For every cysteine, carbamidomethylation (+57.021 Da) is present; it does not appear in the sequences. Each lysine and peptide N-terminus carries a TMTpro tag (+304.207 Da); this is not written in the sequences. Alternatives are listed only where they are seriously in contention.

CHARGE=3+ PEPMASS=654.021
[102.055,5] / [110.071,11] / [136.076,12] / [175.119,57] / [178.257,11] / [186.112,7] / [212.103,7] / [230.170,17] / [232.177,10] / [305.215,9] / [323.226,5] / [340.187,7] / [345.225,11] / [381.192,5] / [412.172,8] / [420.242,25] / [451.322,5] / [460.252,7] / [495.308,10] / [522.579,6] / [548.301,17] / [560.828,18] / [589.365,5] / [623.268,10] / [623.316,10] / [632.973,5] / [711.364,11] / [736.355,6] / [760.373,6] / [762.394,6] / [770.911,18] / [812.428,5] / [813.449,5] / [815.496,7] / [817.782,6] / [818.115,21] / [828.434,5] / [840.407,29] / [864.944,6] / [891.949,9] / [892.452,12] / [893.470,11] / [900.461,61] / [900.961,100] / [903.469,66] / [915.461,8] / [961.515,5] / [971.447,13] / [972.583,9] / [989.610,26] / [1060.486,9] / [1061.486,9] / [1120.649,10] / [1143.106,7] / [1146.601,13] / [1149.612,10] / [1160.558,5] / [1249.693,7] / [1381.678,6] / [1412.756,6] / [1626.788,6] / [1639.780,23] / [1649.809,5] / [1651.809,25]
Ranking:
- DQYEMPGKLDR [very strong]
Mods: only the fixed ones; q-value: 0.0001; Measured neutral mass: 1959.041 Da; Residues the ladder does not order: P6-D10
Fragment matches:
m/z 175.119: y1
m/z 840.407: b4
m/z 989.610: y6
m/z 420.242: b1
m/z 560.828: y7(2+)
m/z 770.911: y10(2+)
m/z 548.301: b2
m/z 971.447: b5
m/z 136.076: imm. Y
m/z 893.470: b10(2+)
m/z 711.364: b3
m/z 495.308: y6(2+)
m/z 1120.649: y7
m/z 972.583: y6-NH3
m/z 305.215: cleaved tag
m/z 815.496: internal PGKLD
m/z 1249.693: y8
m/z 762.394: y10-NH3(2+)
m/z 1412.756: y9
m/z 102.055: imm. E

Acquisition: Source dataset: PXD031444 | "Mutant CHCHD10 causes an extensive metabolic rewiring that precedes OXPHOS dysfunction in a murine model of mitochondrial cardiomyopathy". The sample was sourced from Mus musculus. Protease used: trypsin. The mass spectrometer used was Orbitrap Fusion Lumos, with HCD as the fragmentation method.